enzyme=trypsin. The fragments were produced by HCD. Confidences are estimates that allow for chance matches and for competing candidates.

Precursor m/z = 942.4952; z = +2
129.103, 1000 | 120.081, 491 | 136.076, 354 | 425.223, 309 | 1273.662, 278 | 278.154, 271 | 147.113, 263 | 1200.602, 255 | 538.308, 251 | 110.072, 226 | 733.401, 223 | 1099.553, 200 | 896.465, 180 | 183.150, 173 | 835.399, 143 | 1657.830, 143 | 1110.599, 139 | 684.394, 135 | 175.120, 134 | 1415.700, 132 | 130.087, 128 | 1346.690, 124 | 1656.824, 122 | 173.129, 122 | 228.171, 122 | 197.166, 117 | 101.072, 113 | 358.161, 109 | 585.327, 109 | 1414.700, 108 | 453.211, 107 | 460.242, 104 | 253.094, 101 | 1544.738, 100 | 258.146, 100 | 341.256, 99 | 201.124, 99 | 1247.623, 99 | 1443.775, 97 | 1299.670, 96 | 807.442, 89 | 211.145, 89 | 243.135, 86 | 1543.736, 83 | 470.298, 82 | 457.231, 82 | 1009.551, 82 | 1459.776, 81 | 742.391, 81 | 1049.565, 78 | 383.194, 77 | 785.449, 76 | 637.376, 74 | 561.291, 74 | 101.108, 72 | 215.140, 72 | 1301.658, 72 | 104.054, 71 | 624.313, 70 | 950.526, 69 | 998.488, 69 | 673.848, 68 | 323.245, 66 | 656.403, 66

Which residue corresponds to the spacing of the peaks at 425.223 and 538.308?
Here the gap is 113.085, a match for leucine or isoleucine (L/I) with its residue mass of 113.084.

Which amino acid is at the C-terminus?
Residue: lysine (K).

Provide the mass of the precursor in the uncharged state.
The neutral mass is 1882.976 Da, from (m/z − 1.00728) × 2.

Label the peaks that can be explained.
y1 (147.113); y2 (278.154); y3 (425.223); y4 (538.308); y5 (637.376); y9 (1099.553); y10 (1200.602); y11 (1299.670); y12 (1414.700); y13 (1543.736); y14 (1656.824); b2 (228.171); b3 (341.256); b4 (470.298); b5 (585.327); b6 (684.394); b7 (785.449); b11 (1247.623); b11++ (624.313); b12 (1346.690); b12++ (673.848); b13 (1459.776); y1-H2O (129.103); y1-NH3 (130.087); y7-NH3 (896.465); b2-NH3 (211.145); b3-H2O (323.245); a1 (101.108); a6 (656.403); VT-CO internal (173.129); VT internal (201.124); LE-CO internal (215.140); LE internal (243.135); VTG internal (258.146); LED internal (358.161); VLED internal (457.231); immonium M (104.054); immonium F (120.081); y12 isotope (1415.700); y13 isotope (1544.738); y14 isotope (1657.830)

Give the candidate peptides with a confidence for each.
KVLEDVTGEEFVLFMK [99%]